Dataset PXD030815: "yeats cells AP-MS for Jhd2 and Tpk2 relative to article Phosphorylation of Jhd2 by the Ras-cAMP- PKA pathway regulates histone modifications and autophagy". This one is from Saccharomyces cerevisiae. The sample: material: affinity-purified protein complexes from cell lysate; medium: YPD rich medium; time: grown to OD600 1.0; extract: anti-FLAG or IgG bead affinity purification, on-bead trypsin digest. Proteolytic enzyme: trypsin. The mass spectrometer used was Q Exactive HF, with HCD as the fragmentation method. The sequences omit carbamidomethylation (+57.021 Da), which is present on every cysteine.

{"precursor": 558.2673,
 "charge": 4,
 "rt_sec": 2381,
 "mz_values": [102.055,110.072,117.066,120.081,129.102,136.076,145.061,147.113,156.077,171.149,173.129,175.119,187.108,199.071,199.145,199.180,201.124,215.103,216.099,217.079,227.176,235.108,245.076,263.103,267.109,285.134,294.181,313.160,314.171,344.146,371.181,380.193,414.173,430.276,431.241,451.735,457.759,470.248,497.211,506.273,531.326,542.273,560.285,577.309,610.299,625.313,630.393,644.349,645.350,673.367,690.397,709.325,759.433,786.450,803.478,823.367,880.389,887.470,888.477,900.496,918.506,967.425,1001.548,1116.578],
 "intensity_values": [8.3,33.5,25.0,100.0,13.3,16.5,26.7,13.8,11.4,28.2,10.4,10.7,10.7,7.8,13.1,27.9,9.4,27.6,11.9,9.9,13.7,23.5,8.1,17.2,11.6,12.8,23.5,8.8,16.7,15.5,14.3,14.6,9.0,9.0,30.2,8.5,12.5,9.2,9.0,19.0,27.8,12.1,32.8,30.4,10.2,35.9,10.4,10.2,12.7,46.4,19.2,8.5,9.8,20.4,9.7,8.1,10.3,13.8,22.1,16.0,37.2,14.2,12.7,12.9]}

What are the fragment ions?
imm(E) 102.055, imm(H) 110.072, a2 117.066, imm(F) 120.081, y1-H2O 129.102, b2 145.061, y1 147.113, y2 294.181, internal LEH 380.193, y3 431.241, b5 497.211, y4-H2O 542.273, y4 560.285, b6 610.299, y5 673.367, y6 786.450, y7 900.496, b10 967.425, y8 1001.548, y9 1116.578

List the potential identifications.
* SGNTHLGGQDFDTNLLEHFK - very strong

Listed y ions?
y1, y2, y3, y4, y5, y6, y7, y8 and y9.